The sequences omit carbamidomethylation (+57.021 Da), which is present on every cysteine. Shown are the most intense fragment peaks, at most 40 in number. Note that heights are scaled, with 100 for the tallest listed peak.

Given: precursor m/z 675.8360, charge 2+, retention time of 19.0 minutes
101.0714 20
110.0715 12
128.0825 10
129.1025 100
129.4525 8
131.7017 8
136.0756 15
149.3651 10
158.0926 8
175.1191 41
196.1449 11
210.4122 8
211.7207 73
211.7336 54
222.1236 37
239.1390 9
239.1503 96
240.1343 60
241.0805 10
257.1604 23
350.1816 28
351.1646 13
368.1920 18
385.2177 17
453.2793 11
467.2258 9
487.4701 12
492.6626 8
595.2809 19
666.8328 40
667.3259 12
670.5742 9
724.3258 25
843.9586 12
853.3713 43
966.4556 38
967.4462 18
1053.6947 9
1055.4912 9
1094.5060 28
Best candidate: QKQIEEQYER
Estimated probability: 0.99
Modified residues: none; Formula: C57H91N17O21; Calculated monoisotopic mass: 1349.6575 Da; Share of listed intensity explained: 52%; Backbone bonds with an ion: 7 of 9; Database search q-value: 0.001; Observed mass: 1349.657 Da; Order not fixed by the main ion series: Q1-K2, Y8-E9
Identified fragments:
mz,ion
101.07,a1
136.08,imm(Y)
158.09,y1-NH3
175.12,y1
239.15,b2-H2O
240.13,b2-NH3
257.16,b2
368.19,b3-NH3
385.22,b3
467.23,y3
595.28,y4
666.83,p-H2O++
667.33,p-NH3++
724.33,y5
853.37,y6
966.46,y7
1094.51,y8

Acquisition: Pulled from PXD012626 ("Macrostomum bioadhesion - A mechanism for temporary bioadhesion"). Sample: Macrostomum lignano. Experimental condition: strain: DV1. Digestion was done with trypsin. Instrument: Q Exactive (fragmentation by HCD).